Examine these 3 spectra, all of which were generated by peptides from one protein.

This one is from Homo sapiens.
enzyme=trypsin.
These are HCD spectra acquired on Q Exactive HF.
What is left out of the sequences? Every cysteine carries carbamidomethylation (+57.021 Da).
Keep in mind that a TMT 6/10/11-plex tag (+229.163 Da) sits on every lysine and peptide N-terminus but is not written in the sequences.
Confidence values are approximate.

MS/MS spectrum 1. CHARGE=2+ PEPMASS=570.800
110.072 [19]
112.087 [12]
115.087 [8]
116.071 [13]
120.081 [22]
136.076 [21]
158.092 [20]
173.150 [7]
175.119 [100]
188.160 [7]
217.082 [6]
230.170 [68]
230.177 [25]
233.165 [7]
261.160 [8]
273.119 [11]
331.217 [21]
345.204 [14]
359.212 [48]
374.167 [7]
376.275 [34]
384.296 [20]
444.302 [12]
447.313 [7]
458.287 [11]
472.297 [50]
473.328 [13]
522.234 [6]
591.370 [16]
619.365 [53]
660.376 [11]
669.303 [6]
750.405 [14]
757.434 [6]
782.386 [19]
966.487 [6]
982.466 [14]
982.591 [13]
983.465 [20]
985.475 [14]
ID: ELFMTDR
Chance of being right: 0.99
Fragment ions:
- 175.119: y1
- 522.234: y4
- 669.303: y5
- 782.386: y6
- 359.212: b1
- 472.297: b2
- 619.365: b3
- 750.405: b4
- 966.487: b6
- 158.092: y1-NH3
- 273.119: y2-NH3
- 374.167: y3-NH3
- 331.217: a1
- 444.302: a2
- 591.370: a3
- 217.082: internal TD
- 233.165: internal LF-CO
- 261.160: internal LF
- 112.087: imm R-NH3
- 120.081: imm F
- 230.170: tag ion

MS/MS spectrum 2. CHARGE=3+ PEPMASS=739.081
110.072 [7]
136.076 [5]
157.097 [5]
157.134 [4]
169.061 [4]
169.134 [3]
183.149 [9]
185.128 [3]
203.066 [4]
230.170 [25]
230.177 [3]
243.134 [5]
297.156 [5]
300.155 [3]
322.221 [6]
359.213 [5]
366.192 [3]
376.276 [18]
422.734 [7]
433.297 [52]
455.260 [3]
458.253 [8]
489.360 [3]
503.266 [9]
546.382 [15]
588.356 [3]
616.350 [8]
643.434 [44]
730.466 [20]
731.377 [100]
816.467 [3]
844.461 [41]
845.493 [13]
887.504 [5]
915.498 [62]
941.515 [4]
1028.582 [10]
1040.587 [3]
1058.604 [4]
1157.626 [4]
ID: EGSLDLALEGGVDSPIGK
Chance of being right: 0.99
Fragment ions:
- 376.276: y1
- 433.297: y2
- 546.382: y3
- 643.434: y4
- 322.221: y4++
- 730.466: y5
- 845.493: y6
- 1058.604: y9
- 359.213: b1
- 503.266: b3
- 616.350: b4
- 731.377: b5
- 844.461: b6
- 915.498: b7
- 1028.582: b8
- 1157.626: b9
- 1040.587: y9-H2O
- 588.356: a4
- 816.467: a6
- 887.504: a7
- 157.097: internal GV
- 157.134: internal LA-CO
- 185.128: internal LA
- 203.066: internal DS
- 243.134: internal LE
- 300.155: internal DLA
- 230.170: tag ion

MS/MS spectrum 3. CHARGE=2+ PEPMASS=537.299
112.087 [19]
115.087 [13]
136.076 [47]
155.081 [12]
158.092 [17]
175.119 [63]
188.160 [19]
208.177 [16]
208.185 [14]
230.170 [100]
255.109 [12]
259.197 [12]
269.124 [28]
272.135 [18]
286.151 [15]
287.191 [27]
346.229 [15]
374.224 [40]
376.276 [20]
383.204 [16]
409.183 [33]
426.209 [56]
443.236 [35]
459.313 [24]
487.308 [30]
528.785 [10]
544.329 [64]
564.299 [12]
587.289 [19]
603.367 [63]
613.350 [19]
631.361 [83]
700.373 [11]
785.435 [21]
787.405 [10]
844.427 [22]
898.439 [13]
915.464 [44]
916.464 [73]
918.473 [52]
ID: GSLGSPGNR
Chance of being right: 0.99
Fragment ions:
- 175.119: y1
- 443.236: y4
- 587.289: y6
- 700.373: y7
- 787.405: y8
- 287.191: b1
- 374.224: b2
- 487.308: b3
- 544.329: b4
- 631.361: b5
- 785.435: b7
- 158.092: y1-NH3
- 272.135: y2-NH3
- 426.209: y4-NH3
- 613.350: b5-H2O
- 259.197: a1
- 346.229: a2
- 459.313: a3
- 603.367: a5
- 528.785: prec-NH3++
- 155.081: internal PG
- 269.124: internal PGN
- 112.087: imm R-NH3
- 230.170: tag ion

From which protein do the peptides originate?
Harmonin (USH1C, Q9Y6N9).

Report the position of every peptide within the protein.
GSLGSPGNR (197-205), ELFMTDR (295-301), EGSLDLALEGGVDSPIGK (461-478).

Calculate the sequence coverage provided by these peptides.
The peptides include 34 of the 552 residues of the protein (6%).